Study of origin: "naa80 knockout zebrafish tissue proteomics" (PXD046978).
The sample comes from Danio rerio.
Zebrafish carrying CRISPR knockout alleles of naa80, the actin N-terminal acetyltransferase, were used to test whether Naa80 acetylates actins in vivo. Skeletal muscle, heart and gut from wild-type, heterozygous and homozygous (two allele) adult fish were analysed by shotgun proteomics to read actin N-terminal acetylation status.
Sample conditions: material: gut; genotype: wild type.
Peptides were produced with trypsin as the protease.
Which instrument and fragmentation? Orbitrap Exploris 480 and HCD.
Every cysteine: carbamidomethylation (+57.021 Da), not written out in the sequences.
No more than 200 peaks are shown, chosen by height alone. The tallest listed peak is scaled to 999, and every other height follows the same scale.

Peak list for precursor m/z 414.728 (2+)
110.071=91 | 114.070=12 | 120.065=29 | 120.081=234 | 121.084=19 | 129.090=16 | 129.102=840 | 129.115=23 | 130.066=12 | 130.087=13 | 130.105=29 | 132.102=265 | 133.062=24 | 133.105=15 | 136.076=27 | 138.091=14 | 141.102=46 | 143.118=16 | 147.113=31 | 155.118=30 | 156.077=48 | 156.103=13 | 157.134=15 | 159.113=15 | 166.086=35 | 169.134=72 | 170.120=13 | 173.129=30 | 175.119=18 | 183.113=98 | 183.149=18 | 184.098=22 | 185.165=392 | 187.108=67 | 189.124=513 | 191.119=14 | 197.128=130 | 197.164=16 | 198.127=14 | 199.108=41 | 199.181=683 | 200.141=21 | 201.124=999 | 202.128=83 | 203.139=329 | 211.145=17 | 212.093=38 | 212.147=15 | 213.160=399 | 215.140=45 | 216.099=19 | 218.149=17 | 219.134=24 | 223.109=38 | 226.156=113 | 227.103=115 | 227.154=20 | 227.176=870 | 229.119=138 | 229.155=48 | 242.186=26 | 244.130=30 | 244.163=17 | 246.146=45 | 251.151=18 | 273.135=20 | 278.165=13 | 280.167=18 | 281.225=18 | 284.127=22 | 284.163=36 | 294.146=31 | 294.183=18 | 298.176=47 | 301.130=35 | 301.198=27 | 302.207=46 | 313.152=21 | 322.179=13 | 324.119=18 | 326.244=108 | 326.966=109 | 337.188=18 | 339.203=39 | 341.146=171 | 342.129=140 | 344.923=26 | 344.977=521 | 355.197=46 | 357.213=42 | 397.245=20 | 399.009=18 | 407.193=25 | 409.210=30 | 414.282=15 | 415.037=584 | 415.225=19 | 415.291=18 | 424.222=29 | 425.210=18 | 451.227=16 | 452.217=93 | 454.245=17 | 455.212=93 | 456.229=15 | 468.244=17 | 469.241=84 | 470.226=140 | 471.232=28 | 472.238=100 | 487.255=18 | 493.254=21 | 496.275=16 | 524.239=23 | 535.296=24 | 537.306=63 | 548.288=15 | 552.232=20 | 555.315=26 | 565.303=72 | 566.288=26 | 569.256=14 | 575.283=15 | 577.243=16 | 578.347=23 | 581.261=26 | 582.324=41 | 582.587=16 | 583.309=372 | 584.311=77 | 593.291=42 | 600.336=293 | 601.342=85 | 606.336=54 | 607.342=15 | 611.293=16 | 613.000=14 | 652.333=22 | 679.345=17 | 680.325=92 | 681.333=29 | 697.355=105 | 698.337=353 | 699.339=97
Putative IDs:
  DLKPENL, 0.75
  another sequence or form, 0.25
Observed mass: 827.441 Da
Explained peaks:
ion	m/z
y(1)	132.102
y(1) isotope	133.105
a(2)	201.124
a(2) isotope	202.128
b(2)	229.119
y(2)	246.146
int KPE-H2O	337.188
b(3)-H2O	339.203
int PEN	341.146
int KPE	355.197
b(3)	357.213
y(4)-NH3	455.212
int KPEN	469.241
y(4)	472.238
a(5)	555.315
b(5)-H2O	565.303
b(5)-NH3	566.288
y(5)-H2O	582.324
b(5)	583.309
b(5) isotope	584.311
y(5)	600.336
y(5) isotope	601.342
b(6)-H2O	679.345
b(6)-NH3	680.325
b(6)-NH3 isotope	681.333
b(6)	697.355